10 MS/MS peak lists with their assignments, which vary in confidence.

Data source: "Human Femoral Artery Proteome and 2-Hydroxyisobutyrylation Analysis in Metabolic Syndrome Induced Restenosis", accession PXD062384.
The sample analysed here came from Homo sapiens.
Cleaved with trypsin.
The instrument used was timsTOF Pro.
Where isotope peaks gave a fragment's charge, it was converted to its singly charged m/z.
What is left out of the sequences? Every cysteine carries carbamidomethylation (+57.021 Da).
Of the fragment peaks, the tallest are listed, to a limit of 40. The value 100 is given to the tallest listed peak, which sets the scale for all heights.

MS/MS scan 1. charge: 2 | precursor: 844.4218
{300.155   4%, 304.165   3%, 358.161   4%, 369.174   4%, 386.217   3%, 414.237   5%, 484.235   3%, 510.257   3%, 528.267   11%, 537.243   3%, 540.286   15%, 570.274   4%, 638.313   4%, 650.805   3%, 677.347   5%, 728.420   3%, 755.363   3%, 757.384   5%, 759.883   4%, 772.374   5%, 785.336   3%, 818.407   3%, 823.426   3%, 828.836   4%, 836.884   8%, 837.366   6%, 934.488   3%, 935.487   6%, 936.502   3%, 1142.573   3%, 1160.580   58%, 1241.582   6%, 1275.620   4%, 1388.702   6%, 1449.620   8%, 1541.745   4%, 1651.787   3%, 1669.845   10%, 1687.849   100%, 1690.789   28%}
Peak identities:
ion	m/z
y4	540.286
y5	677.347
y8	934.488
y10	1160.580
y11	1275.620
y11^2	638.313
y12	1388.702
b3	300.155
b5	528.267
b14	1541.745
y10-18	1142.573
b5-18	510.257
prec	1687.849
int ELD	358.161
Peptide call: GLELDPEGSLHHQQK
ID confidence: 0.99
Chemical formula: C72H114N22O25
Bonds covered: 7 of 14
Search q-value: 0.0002
Protein: Integrin alpha-5 (ITGA5, P08648)
Observed mass: 1686.829 Da

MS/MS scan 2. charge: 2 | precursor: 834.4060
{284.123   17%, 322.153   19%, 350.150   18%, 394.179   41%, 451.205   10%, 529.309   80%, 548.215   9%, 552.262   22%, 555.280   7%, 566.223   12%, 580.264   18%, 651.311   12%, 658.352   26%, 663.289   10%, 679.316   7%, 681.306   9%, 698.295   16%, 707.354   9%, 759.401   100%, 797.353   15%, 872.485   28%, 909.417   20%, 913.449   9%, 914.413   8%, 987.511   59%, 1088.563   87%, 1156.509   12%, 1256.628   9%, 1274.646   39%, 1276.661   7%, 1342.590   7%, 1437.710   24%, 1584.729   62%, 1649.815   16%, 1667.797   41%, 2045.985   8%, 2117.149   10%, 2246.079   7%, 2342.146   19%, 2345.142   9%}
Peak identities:
ion	m/z
y5	529.309
y6	658.352
y7	759.401
y8	872.485
y9	987.511
y10	1088.563
y11	1274.646
y12	1437.710
b3	394.179
b4	580.264
b5	681.306
b7	909.417
y11-18	1256.628
b5-18	663.289
a4	552.262
int YW-28	322.153
int YW	350.150
int YWTD	566.223
Peptide call: MVYWTDITEPSIGR
ID confidence: 0.99
Chemical formula: C75H114N18O23S
Bonds covered: 8 of 13
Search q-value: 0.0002
Protein: Nidogen-1 (NID1, P14543)
Observed mass: 1666.797 Da

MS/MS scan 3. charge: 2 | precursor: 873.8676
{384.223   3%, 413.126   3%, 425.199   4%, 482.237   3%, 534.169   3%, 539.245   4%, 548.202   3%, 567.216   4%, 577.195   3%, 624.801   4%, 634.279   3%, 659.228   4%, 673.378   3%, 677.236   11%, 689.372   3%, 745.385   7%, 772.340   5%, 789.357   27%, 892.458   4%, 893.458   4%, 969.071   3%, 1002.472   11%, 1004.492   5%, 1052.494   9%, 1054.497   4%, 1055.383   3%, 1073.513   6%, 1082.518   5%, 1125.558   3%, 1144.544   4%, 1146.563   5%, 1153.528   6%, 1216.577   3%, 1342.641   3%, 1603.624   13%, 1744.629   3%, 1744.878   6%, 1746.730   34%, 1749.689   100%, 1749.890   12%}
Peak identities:
ion	m/z
y7	745.385
y8	892.458
y9	1052.494
y10	1153.528
b4-18	413.126
b6-18	677.236
b9-18	1055.383
prec	1746.730
Peptide call: EEGDYTCFAENQVGK
ID confidence: 0.90
Chemical formula: C73H107N19O29S
Bonds covered: 4 of 14
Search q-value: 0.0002
Protein: Matrix-remodeling-associated protein 5 (MXRA5, Q9NR99)
Observed mass: 1745.721 Da

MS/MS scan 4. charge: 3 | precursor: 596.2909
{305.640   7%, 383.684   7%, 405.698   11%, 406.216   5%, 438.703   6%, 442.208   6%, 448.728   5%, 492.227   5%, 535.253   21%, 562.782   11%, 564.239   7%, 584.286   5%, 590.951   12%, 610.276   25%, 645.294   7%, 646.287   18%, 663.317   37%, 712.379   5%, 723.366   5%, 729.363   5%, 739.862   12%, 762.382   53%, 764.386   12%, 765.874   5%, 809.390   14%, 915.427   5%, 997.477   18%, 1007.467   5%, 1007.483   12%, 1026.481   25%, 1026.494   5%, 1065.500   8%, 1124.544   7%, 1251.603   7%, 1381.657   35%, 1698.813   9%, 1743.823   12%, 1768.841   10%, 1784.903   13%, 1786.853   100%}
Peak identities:
ion	m/z
y4	406.216
y5	535.253
y6	663.317
y7	762.382
b5	610.276
b5^2	305.640
b6	723.366
b7^2	405.698
b10	1124.544
b10^2	562.782
b12	1381.657
y6-18	645.294
y6-17	646.287
y15-17	1698.813
b9-18	1007.467
prec	1786.853
Peptide call: ATHYHLSSQVQEMAGK
ID confidence: 0.90
Chemical formula: C76H119N23O25S
Bonds covered: 7 of 15
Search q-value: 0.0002
Protein: E3 ubiquitin-protein ligase RNF213 (RNF213, Q63HN8)
Observed mass: 1785.851 Da

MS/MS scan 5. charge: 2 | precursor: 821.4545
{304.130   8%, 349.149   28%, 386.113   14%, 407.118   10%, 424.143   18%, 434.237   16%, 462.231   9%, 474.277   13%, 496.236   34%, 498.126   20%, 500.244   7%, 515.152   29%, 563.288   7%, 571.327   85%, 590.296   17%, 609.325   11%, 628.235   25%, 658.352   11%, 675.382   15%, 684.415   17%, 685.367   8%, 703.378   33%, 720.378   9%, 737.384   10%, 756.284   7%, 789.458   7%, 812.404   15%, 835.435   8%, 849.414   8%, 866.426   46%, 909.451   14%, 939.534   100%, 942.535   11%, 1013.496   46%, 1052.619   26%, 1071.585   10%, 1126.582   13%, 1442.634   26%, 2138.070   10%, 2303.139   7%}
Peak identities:
ion	m/z
y4	474.277
y5	571.327
y6	684.415
y9	939.534
y10	1052.619
b4	462.231
b5	590.296
b6	703.378
b10	1071.585
b6-18	685.367
a6	675.382
int QGY	349.149
Peptide call: LQGYQLPSALPPVMK
ID confidence: 0.90
Chemical formula: C76H124N18O20S
Bonds covered: 6 of 14
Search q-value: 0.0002
Protein: Intersectin-1 (ITSN1, Q15811)
Observed mass: 1640.894 Da

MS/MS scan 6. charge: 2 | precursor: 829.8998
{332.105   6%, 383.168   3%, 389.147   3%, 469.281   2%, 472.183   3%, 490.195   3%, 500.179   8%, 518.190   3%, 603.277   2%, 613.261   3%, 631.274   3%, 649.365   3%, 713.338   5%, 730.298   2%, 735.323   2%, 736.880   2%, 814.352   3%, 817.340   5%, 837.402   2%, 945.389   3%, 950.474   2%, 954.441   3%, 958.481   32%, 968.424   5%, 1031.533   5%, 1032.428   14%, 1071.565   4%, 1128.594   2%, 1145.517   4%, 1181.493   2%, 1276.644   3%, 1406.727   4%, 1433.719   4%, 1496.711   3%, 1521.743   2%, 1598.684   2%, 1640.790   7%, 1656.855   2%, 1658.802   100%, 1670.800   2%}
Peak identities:
ion	m/z
y5	649.365
y11	1276.644
y14	1521.743
b4	383.168
y9-17	1031.533
prec	1658.802
Peptide call: HSASPMGVQDFDIVR
ID confidence: 0.60
Other possibilities: something else (0.40)
Observed mass: 1657.785 Da

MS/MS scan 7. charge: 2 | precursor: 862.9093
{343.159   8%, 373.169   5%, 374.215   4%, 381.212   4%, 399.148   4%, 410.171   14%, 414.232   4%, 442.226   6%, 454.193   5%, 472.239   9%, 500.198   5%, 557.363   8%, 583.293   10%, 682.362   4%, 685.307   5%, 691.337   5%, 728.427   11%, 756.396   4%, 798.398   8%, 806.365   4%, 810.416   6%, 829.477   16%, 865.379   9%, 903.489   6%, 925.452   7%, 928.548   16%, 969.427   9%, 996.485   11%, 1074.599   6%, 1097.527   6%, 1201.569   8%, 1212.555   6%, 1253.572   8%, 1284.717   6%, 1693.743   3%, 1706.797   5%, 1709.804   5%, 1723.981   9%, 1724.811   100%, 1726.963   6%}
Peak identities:
ion	m/z
y5	691.337
y6	806.365
y7	969.427
y10	1253.572
b3	373.169
b4	472.239
b7	756.396
prec	1724.811
Peptide call: DKEVGNLYDMFHTR
ID confidence: 0.90
Chemical formula: C75H113N21O24S
Bonds covered: 5 of 13
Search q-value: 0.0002
Protein: Deoxynucleoside triphosphate triphosphohydrolase SAMHD1 (SAMHD1, Q9Y3Z3)
Observed mass: 1723.804 Da

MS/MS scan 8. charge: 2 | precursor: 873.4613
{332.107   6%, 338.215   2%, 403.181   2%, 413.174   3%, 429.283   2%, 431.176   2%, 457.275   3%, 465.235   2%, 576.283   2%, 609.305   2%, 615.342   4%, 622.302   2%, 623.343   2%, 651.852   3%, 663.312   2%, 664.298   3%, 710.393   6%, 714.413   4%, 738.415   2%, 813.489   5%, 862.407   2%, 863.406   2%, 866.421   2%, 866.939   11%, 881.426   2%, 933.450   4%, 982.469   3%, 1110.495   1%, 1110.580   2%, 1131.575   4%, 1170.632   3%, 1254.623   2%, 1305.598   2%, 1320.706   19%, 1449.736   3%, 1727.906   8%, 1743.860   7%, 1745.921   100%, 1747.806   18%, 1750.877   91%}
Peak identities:
ion	m/z
y4	576.283
y5	663.312
y7	862.407
y8	933.450
y10	1131.575
b4	457.275
b6	615.342
b7	714.413
b8	813.489
b12	1170.632
a4	429.283
prec	1745.921
Peptide call: KTNLSAVVAAQSNWEK
ID confidence: 0.90
Chemical formula: C76H124N22O25
Bonds covered: 7 of 15
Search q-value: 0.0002
Protein: Signal recognition particle subunit SRP72 (SRP72, O76094)
Observed mass: 1744.908 Da

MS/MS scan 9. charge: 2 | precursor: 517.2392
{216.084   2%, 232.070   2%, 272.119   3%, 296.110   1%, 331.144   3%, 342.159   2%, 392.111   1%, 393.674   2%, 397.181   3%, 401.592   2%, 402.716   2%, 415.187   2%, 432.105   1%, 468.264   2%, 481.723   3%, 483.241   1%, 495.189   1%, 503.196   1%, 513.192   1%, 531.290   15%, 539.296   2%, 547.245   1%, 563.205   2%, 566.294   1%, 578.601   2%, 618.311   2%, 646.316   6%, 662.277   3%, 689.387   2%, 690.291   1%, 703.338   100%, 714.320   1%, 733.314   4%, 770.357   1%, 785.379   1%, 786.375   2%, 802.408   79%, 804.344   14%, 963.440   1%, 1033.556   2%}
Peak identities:
ion	m/z
y4	531.290
y5	646.316
y6	703.338
y7	802.408
y8^2	481.723
b3	331.144
b5	503.196
y7-17	785.379
Peptide call: ACVGDVQER
ID confidence: 0.99
Chemical formula: C40H68N14O16S
Bonds covered: 5 of 8
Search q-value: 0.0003
Protein: Thrombospondin-2 (THBS2, P35442)
Observed mass: 1032.464 Da

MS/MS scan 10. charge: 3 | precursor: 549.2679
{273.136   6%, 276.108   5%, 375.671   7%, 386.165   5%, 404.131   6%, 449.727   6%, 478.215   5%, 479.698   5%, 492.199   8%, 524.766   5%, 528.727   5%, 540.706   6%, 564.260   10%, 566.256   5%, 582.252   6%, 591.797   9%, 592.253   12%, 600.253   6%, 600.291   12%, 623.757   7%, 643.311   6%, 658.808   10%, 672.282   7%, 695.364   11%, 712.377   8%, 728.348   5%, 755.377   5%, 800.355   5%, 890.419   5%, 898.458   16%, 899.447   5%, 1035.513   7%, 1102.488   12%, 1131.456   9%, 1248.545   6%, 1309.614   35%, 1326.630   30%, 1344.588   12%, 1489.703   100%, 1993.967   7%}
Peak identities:
ion	m/z
y6	712.377
y7	898.458
y7^2	449.727
y8	1035.513
y10	1326.630
y11	1489.703
y10-17	1309.614
b9-18^2	566.256
int YQYH	592.253
Peptide call: GVYQYHWQSHNVK
ID confidence: 0.90
Chemical formula: C76H104N22O20
Bonds covered: 5 of 12
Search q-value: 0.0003
Protein: Unconventional myosin-Ie (MYO1E, Q12965)
Observed mass: 1644.782 Da